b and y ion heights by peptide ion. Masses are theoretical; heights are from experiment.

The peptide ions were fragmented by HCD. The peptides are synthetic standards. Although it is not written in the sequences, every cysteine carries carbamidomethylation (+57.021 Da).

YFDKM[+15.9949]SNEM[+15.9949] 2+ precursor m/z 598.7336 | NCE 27
-----
166.053 = 999 [y1]
295.096 = 139 [y2]
311.139 = 340 [b2]
409.139 = 69 [y3]
426.166 = 150 [b3]
451.689 = 20 [b7++]
496.171 = 52 [y4]
516.211 = 120 [b8++]
517.202 = 132 [y8++]
554.261 = 69 [b4]
643.206 = 61 [y5]
701.296 = 94 [b5]
771.301 = 151 [y6]
788.328 = 93 [b6]
886.328 = 914 [y7]
902.371 = 202 [b7]
1031.414 = 333 [b8]
1033.396 = 256 [y8]
-----

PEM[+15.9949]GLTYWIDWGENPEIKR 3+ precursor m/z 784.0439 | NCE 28
-----
175.119 = 428 [y1]
227.103 = 404 [b2]
321.700 = 271 [y5++]
374.138 = 179 [b3]
544.244 = 388 [b5]
564.793 = 641 [y9++]
622.307 = 278 [y10++]
642.393 = 361 [y5]
678.849 = 218 [y11++]
756.436 = 231 [y6]
771.889 = 208 [y12++]
808.355 = 391 [b7]
885.479 = 278 [y7]
903.944 = 201 [y14++]
942.500 = 999 [y8]
960.486 = 280 [y15++]
994.434 = 408 [b8]
1062.515 = 420 [y17++]
1128.580 = 419 [y9]
1222.545 = 430 [b10]
1243.607 = 564 [y10]
-----

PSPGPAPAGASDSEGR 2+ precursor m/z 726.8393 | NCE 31
-----
175.119 = 15 [y1]
185.092 = 31 [b2]
232.140 = 16 [y2]
282.145 = 12 [b3]
339.166 = 31 [b4]
448.215 = 33 [y4]
473.715 = 71 [y10++]
507.256 = 25 [b6]
509.233 = 11 [y11++]
557.760 = 77 [y12++]
586.271 = 38 [y13++]
634.797 = 999 [y14++]
650.274 = 19 [y6]
678.313 = 96 [y15++]
721.311 = 28 [y7]
778.333 = 35 [y8]
849.370 = 13 [y9]
946.422 = 287 [y10]
1017.460 = 23 [y11]
1114.512 = 54 [y12]
1171.534 = 33 [y13]
1268.587 = 43 [y14]
-----

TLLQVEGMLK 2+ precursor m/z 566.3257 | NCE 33
-----
147.113 = 174 [y1]
215.139 = 911 [b2]
260.197 = 156 [y2]
328.223 = 81 [b3]
391.237 = 47 [y3]
448.259 = 344 [y4]
456.282 = 17 [b4]
459.260 = 31 [y8++]
577.301 = 395 [y5]
676.370 = 735 [y6]
804.428 = 510 [y7]
917.512 = 999 [y8]
1030.597 = 31 [y9]
-----

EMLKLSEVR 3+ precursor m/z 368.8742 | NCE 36
-----
175.119 = 598 [y1]
274.187 = 999 [y2]
366.224 = 75 [y6++]
403.230 = 204 [y3]
490.262 = 624 [y4]
603.346 = 983 [y5]
731.441 = 129 [y6]
-----

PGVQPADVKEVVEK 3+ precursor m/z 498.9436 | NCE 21
-----
147.113 = 81 [y1]
155.081 = 90 [b2]
254.150 = 56 [b3]
276.155 = 24 [y2]
366.219 = 39 [y6++]
382.208 = 151 [b4]
415.753 = 999 [y7++]
473.266 = 57 [y8++]
511.269 = 26 [b10++]
550.298 = 22 [b6]
557.311 = 178 [y10++]
560.803 = 28 [b11++]
603.335 = 73 [y5]
621.340 = 72 [y11++]
665.325 = 399 [b7]
670.875 = 57 [y12++]
699.385 = 200 [y13++]
731.430 = 29 [y6]
764.394 = 40 [b8]
945.525 = 19 [y8]
-----

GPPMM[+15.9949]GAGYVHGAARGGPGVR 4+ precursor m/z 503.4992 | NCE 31
-----
155.081 = 332 [b2]
175.119 = 100 [y1]
252.134 = 60 [b3]
345.525 = 108 [y11+++]
378.548 = 24 [y12+++]
383.175 = 17 [b4]
420.744 = 18 [y9++]
449.254 = 195 [y10++]
451.909 = 33 [y14+++]
475.588 = 22 [y15+++]
485.283 = 30 [y5]
494.596 = 93 [y16+++]
517.784 = 198 [y11++]
542.305 = 20 [y6]
543.607 = 142 [y17+++]
567.318 = 112 [y12++]
587.287 = 196 [y18+++]
619.638 = 999 [y19+++]
648.850 = 49 [y13++]
677.360 = 206 [y14++]
712.879 = 66 [y15++]
741.390 = 321 [y16++]
814.907 = 209 [y17++]
878.354 = 20 [b9]
880.428 = 55 [y18++]
-----

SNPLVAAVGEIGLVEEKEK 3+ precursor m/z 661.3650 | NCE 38
-----
147.113 = 342 [y1]
202.082 = 577 [b2]
276.155 = 80 [y2]
299.135 = 150 [b3]
404.250 = 201 [y3]
466.258 = 120 [y8++]
533.293 = 290 [y4]
615.832 = 143 [y11++]
662.336 = 357 [y5]
665.367 = 87 [y12++]
700.885 = 99 [y13++]
761.404 = 516 [y6]
874.488 = 111 [y7]
931.509 = 999 [y8]
1044.594 = 322 [y9]
1173.636 = 146 [y10]
1230.658 = 650 [y11]
1329.726 = 149 [y12]
1400.763 = 94 [y13]
1471.800 = 90 [y14]
-----

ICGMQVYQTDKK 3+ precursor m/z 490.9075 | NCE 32
-----
147.113 = 174 [y1]
274.122 = 224 [b2]
275.208 = 640 [y2]
331.143 = 212 [b3]
390.235 = 171 [y3]
391.706 = 53 [y6++]
462.184 = 162 [b4]
491.282 = 504 [y4]
505.269 = 50 [y8++]
570.790 = 67 [y9++]
590.242 = 294 [b5]
599.300 = 243 [y10++]
619.341 = 437 [y5]
679.316 = 410 [y11++]
689.311 = 140 [b6]
782.404 = 999 [y6]
852.374 = 27 [b7]
881.473 = 504 [y7]
1009.531 = 230 [y8]
1140.572 = 67 [y9]
1197.593 = 39 [y10]
-----

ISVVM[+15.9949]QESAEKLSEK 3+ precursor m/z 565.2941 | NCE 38
-----
147.113 = 602 [y1]
201.123 = 927 [b2]
276.155 = 215 [y2]
300.192 = 101 [b3]
363.187 = 825 [y3]
399.260 = 45 [b4]
402.727 = 28 [y7++]
446.243 = 99 [y8++]
476.271 = 534 [y4]
510.764 = 63 [y9++]
574.793 = 156 [y10++]
604.366 = 480 [y5]
609.805 = 55 [b11++]
648.311 = 817 [y11++]
666.347 = 312 [b12++]
674.354 = 41 [b6]
697.845 = 462 [y12++]
733.409 = 307 [y6]
747.379 = 304 [y13++]
790.895 = 156 [y14++]
803.397 = 28 [b7]
804.446 = 370 [y7]
891.478 = 999 [y8]
1020.521 = 768 [y9]
1148.579 = 497 [y10]
1218.604 = 30 [b11]
1295.615 = 146 [y11]
1331.688 = 35 [b12]
-----

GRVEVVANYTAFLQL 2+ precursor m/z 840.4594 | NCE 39
-----
132.102 = 416 [y1]
260.160 = 242 [y2]
442.241 = 447 [b4]
541.309 = 299 [b5]
640.378 = 720 [b6]
711.415 = 686 [b7]
825.458 = 999 [b8]
988.521 = 251 [b9]
1089.569 = 244 [b10]
1160.606 = 676 [b11]
1307.674 = 456 [b12]
1420.758 = 249 [b13]
-----